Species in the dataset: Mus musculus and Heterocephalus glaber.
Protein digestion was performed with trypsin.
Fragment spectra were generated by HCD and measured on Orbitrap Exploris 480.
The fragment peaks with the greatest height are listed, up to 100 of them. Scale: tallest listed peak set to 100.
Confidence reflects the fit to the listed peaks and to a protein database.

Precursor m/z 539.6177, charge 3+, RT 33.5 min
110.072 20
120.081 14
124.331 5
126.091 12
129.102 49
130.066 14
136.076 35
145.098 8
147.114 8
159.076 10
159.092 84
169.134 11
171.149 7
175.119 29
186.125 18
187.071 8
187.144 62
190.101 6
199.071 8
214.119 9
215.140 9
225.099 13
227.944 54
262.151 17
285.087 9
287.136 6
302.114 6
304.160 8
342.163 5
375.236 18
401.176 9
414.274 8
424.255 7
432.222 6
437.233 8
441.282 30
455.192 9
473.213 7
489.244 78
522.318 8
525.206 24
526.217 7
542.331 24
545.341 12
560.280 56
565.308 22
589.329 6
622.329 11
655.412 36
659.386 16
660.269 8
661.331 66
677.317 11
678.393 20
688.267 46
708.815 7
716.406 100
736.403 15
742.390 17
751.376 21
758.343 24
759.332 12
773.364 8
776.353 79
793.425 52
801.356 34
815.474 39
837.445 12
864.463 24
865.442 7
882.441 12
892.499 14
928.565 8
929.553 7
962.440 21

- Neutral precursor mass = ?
  1615.831 Da; that is (m/z − 1.00728) times 3.

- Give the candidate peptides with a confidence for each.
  {"TIKAQIWDTAGQER": "confident"}

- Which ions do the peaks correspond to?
  159.092 (imm. W), 776.353 (y7), 489.244 (y4), 661.331 (y6), 187.144 (a2), 560.280 (y5), 655.412 (b6), 441.282 (internal-IKAQ), 175.119 (y1), 542.331 (b5), 758.343 (y7-H2O), 962.440 (y8), 759.332 (y7-NH3), 215.140 (b2), 414.274 (b4), 304.160 (y2), 473.213 (y8-NH3++), 287.136 (y2-NH3), 432.222 (y3)
Further peaks fit a co-eluting peptide: ADVDLYQVR/2 at m/z 539.78, with 187.071 (b2), 565.308 (y4), 677.317 (b6), 678.393 (y5), 793.425 (y6)